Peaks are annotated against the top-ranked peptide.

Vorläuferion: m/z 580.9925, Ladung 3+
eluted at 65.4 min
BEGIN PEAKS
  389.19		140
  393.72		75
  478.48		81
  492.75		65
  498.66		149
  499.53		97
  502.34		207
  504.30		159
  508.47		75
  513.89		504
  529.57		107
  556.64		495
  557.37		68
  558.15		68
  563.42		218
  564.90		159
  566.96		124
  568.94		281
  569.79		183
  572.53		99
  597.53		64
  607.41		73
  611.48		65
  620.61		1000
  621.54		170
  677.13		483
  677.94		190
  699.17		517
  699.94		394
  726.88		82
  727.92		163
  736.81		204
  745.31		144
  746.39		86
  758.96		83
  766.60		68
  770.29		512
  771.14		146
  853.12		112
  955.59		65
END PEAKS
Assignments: 620.61 is y10 2+ | 770.29 is y12 2+ | 513.89 is y12 3+ | 556.64 is y9 2+ | 677.13 is y11 2+ | 502.34 is b4 | 745.31 is y6 | 389.19 is b3 | 529.57 is y4 | 746.39 is y6 13C | 478.48 is y8 2+ | 393.72 is b6 2+ | 955.59 is y8 | 611.48 is y10-H2O 2+
Proposed sequence: SDWLQRPLSELQIR
Conf.: near certain, 99%
Could also be: none close
Mass error: +13.7 ppm
Matched intensity: 50%
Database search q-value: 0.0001
Order not fixed by the main ion series: S1-D2, P7-L8, S9-E10, L11-R14

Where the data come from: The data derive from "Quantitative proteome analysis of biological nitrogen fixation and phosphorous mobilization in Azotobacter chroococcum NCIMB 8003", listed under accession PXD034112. Sample conditions: organism: Azotobacter chroococcum; strain: NCIMB 8003; material: cells. Digestion enzyme: trypsin. Run on Orbitrap Fusion, fragmented with CID. Fragments were measured at unit resolution, so match them within 0.5 m/z.